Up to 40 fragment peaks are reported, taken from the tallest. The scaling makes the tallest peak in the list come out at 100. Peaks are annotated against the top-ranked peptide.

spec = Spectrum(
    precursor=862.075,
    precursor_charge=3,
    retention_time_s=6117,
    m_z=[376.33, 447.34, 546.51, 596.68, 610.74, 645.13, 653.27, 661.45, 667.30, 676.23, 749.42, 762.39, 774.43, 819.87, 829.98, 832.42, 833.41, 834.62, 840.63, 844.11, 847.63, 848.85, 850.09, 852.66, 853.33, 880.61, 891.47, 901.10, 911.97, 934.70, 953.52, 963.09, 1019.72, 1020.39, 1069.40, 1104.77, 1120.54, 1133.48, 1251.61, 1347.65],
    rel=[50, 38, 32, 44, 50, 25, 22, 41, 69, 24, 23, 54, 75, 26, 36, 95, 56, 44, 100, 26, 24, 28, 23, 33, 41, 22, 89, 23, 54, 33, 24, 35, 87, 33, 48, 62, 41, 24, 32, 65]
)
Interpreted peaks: 376.33 is y_1, 447.34 is y_2, 546.51 is y_3, 661.45 is y_4, 762.39 is y_5, 1019.72 is y_7, 1120.54 is y_8, 1251.61 is y_9, 610.74 is b_8 2+, 667.30 is b_9 2+, 911.97 is b_13 2+, 1020.39 is b_15 2+, 1069.40 is b_16 2+, 1104.77 is b_17 2+, 953.52 is b_14-H2O 2+
Best candidate: [TMT6plex]-SEEMDM[Oxidation]DHIMTWATDVAK[TMT6plex]
Probability correct: 55%
Other possibilities: [TMT6plex]-SEEM[Oxidation]DMDHIMTWATDVAK[TMT6plex] - 45%
Too few site-determining ions to place the modification firmly.
Organism: Homo sapiens

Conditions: Derived from Homo sapiens. Recorded for this sample: fraction: 18. Protease used: trypsin. Which instrument and fragmentation? Orbitrap Fusion Lumos and CID. Fragment m/z values are accurate only to about 0.5.